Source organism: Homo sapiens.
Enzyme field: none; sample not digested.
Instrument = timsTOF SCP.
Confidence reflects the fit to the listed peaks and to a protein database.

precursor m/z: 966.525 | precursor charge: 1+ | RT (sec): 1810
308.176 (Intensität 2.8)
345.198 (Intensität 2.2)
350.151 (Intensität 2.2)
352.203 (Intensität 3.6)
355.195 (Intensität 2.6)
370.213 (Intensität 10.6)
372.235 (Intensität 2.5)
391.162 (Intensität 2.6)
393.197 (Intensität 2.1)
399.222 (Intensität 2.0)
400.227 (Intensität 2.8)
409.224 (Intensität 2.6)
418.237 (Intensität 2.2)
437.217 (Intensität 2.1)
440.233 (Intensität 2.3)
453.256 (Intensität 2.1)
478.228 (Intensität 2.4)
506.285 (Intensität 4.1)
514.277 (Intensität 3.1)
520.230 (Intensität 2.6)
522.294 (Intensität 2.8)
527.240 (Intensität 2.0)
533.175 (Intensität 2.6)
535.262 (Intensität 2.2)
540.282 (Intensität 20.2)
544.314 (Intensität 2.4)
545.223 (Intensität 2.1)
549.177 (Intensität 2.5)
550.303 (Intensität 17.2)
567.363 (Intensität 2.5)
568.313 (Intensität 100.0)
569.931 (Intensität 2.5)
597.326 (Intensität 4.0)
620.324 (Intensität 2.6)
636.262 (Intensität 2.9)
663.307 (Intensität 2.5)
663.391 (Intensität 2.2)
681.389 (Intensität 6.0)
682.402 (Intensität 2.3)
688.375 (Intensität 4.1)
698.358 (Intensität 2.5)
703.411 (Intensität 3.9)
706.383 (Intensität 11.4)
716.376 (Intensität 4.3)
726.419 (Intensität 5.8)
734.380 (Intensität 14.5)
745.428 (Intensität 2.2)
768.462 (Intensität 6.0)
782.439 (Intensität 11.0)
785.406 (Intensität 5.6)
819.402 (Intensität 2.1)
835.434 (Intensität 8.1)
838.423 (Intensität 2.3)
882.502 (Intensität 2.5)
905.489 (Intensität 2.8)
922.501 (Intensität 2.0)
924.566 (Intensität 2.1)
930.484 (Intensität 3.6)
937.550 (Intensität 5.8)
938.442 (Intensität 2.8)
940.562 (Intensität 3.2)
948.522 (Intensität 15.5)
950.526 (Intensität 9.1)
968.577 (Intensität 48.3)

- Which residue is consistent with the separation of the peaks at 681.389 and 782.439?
  Here the gap is 101.050, a match for threonine (T) with its residue mass of 101.048.

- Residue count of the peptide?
  Residue count: 9.

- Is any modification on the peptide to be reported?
  No reportable modification.

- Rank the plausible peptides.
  {"SPTIPTHTL": "high, 99%"}

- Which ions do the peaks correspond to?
  * 352.203 = y3-H2O+
* 370.213 = y3+
* 399.222 = b4+
* 437.217 = int(PTHT)
* 453.256 = y4-H2O+
* 550.303 = y5-H2O+
* 568.313 = y5+
* 597.326 = b6+
* 663.391 = y6-H2O+
* 681.389 = y6+
* 682.402 = y6+ isotope
* 706.383 = a7+
* 716.376 = b7-H2O+
* 734.380 = b7+
* 782.439 = y7+
* 835.434 = b8+
* 948.522 = precursor-H2O+

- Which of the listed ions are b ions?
  b4, b6, b7 and b8.

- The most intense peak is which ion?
  The ion y5+ accounts for m/z 568.313: the last 5 residues (PTHTL), charge 1+.

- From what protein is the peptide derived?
  Probable maltase-glucoamylase 2 (MGAM2, Q2M2H8), residues 2296 to 2304.